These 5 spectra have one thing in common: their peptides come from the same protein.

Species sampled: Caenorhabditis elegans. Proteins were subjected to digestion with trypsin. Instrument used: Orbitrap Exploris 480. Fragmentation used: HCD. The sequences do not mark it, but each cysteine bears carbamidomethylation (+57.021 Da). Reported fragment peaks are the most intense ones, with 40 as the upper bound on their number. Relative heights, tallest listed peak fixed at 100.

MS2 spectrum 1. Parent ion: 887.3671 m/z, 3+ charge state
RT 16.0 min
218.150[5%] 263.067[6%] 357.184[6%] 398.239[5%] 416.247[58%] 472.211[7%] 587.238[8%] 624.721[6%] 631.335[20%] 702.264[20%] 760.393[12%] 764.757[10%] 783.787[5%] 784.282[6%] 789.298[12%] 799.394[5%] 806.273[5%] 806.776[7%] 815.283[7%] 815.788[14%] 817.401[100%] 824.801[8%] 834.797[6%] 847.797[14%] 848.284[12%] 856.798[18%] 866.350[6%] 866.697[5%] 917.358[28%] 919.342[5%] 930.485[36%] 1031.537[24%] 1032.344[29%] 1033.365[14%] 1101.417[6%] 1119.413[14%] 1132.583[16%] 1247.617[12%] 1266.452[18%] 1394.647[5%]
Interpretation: RAEDDDSQDSM(ox)M(ox)DTTIGESQPTAK, near certain
Assignments: 218.150 is y2; 263.067 is internal-M(ox)D; 357.184 is b3; 398.239 is y4-H2O; 416.247 is y4; 472.211 is b4; 587.238 is b5; 624.721 is b11-H2O^2+; 631.335 is y6; 702.264 is b6; 760.393 is y7; 764.757 is b13^2+; 789.298 is b7; 799.394 is y8-H2O; 806.273 is b14-H2O^2+; 806.776 is b14-NH3^2+; 815.283 is b14^2+; 815.788 is b14^2+ M+1; 817.401 is y8; 856.798 is b15-H2O^2+; 917.358 is b8; 930.485 is y9; 1031.537 is y10; 1101.417 is b10-H2O; 1119.413 is b10; 1132.583 is y11; 1247.617 is y12; 1266.452 is b11; 1394.647 is y13

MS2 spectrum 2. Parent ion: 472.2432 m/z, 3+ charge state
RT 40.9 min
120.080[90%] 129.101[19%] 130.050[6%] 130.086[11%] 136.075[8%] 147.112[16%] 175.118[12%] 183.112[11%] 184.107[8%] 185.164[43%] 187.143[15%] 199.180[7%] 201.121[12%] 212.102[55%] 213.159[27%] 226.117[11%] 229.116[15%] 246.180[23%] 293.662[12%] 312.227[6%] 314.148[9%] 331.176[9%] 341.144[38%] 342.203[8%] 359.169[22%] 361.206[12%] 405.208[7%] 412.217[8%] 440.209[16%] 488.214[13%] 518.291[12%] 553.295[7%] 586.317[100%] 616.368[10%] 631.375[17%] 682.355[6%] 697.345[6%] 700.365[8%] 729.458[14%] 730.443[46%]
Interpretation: EVIPNFEPQDVK, near certain
Assignments: 120.080 is imm. F; 129.101 is y1-H2O; 130.086 is y1-NH3; 147.112 is y1; 184.107 is internal-PN-CO; 185.164 is internal-VI-CO; 201.121 is a2; 212.102 is internal-PN; 213.159 is internal-VI; 226.117 is internal-PQ; 229.116 is b2; 246.180 is y2; 293.662 is y5^2+; 341.144 is internal-PQD; 342.203 is b3; 359.169 is internal-PNF; 361.206 is y3; 440.209 is internal-PQDV; 488.214 is internal-PNFE; 553.295 is b5; 586.317 is y5; 682.355 is b6-H2O; 697.345 is y6-H2O; 700.365 is b6

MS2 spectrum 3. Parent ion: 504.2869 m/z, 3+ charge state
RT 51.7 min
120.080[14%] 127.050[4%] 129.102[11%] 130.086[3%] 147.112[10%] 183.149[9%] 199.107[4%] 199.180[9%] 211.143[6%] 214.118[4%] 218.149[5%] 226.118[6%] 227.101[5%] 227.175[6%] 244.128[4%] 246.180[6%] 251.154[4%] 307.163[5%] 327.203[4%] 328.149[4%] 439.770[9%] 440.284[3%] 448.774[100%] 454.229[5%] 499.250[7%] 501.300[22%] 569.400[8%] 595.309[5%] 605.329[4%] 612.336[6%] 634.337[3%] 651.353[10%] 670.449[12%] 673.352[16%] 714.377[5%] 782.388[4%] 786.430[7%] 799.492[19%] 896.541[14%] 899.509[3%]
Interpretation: GDINVLLIGDPSVAK, near certain
Assignments: 129.102 is y1-H2O; 130.086 is y1-NH3; 147.112 is y1; 218.149 is y2; 251.154 is y5^2+; 327.203 is internal-INV; 440.284 is internal-INVL; 499.250 is b5; 501.300 is y5; 595.309 is b6-NH3; 612.336 is b6; 673.352 is y7; 786.430 is y8; 899.509 is y9

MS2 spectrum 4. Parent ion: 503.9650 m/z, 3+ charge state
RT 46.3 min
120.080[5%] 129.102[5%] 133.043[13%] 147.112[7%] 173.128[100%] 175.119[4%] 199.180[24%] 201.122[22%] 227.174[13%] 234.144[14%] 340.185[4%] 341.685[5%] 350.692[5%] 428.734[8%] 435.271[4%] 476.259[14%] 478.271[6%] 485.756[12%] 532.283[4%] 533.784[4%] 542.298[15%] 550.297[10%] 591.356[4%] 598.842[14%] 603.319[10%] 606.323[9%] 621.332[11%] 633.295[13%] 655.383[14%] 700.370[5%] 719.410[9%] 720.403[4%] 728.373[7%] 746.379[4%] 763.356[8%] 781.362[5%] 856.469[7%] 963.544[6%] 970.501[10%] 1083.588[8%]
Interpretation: SIIIINHIQMLSK, near certain
Assignments: 129.102 is y1-H2O; 147.112 is y1; 173.128 is a2; 199.180 is internal-II-CO; 201.122 is b2; 227.174 is internal-II; 234.144 is y2; 428.734 is y7^2+; 478.271 is y4; 485.756 is y8^2+; 533.784 is y9-NH3^2+; 542.298 is y9^2+; 598.842 is y10^2+; 606.323 is y5; 655.383 is y11^2+; 719.410 is y6; 856.469 is y7; 970.501 is y8; 1083.588 is y9

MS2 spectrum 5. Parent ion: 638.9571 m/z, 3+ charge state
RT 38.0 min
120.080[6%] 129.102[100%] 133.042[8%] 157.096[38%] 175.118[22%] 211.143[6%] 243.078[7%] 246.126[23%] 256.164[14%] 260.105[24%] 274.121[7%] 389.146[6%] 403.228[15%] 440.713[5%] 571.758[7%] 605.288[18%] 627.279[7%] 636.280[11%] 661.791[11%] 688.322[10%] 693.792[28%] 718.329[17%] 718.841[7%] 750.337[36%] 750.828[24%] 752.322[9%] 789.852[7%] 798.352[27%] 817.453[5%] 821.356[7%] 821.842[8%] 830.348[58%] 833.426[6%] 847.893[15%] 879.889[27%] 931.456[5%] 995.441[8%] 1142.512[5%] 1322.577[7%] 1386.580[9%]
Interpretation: GVVCIDEFDKM(ox)SDIDR, near certain
Assignments: 120.080 is imm. F; 129.102 is a2; 133.042 is imm. C(cam); 157.096 is b2; 175.118 is y1; 246.126 is internal-CI-CO; 256.164 is b3; 260.105 is internal-VC; 274.121 is internal-CI; 389.146 is internal-CID; 403.228 is y3; 440.713 is y7^2+; 571.758 is y9^2+; 605.288 is y5; 627.279 is y10-H2O^2+; 636.280 is y10^2+; 661.791 is y11-CH4SO^2+; 688.322 is y6-CH4SO; 693.792 is y11^2+; 750.337 is y12^2+; 752.322 is y6; 798.352 is y13-CH4SO^2+; 821.842 is y13-NH3^2+; 830.348 is y13^2+; 879.889 is y14^2+; 995.441 is y8; 1142.512 is y9; 1322.577 is y11-CH4SO; 1386.580 is y11

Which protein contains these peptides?
DNA replication licensing factor MCM3 (mcm-3, Q9XVR7).

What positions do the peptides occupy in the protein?
SIIIINHIQMLSK (263-275), EVIPNFEPQDVK (276-287), GDINVLLIGDPSVAK (340-354), GVVCIDEFDKMSDIDR (407-422), RAEDDDSQDSMMDTTIGESQPTAK (708-731).

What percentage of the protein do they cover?
Of the 812 residues in the protein, the peptides cover 80, or 10%.